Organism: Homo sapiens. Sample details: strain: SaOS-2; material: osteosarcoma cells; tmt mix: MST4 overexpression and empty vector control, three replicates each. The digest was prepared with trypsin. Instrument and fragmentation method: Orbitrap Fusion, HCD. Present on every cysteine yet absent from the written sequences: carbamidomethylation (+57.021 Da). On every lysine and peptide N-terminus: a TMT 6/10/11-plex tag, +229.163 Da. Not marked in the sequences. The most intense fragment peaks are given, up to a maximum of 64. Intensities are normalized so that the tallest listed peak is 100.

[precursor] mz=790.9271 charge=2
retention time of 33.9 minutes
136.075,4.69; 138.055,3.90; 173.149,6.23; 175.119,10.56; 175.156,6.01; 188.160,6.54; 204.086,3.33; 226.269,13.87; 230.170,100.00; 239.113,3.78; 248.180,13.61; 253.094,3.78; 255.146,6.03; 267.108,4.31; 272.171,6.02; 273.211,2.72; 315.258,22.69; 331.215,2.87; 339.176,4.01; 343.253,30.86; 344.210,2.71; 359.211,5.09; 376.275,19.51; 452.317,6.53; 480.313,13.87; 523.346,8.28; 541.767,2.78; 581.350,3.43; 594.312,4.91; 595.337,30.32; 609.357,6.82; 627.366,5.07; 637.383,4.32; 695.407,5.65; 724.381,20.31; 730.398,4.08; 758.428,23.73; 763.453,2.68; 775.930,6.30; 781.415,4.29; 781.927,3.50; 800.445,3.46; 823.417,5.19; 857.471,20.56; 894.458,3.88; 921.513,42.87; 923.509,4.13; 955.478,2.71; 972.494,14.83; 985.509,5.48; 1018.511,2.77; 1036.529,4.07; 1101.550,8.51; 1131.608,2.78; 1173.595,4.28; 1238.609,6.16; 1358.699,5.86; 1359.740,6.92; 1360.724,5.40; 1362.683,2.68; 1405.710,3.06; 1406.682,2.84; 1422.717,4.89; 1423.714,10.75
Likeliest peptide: IHEN(+0.98)GYNFK [0.99]
Elemental formula: C67[13C]8H111N15[15N]2O20
Theoretical neutral mass: 1579.8400 Da
Mass error: -0.2 ppm
Share of listed intensity explained: 50%
Peak identities: 230.170 [whole tag] | 343.253 [b1] | 315.258 [a1] | 857.471 [y5] | 724.381 [b4] | 376.275 [y1] | 972.494 [y6] | 480.313 [b2] | 1101.550 [y7] | 523.346 [y2] | 609.357 [b3] | 452.317 [a2] | 1238.609 [y8] | 136.075 [immonium Y] | 637.383 [y3] | 781.415 [b5] | 781.927 [prec-H2O++] | 800.445 [y4] | 581.350 [a3] | 955.478 [y6-NH3]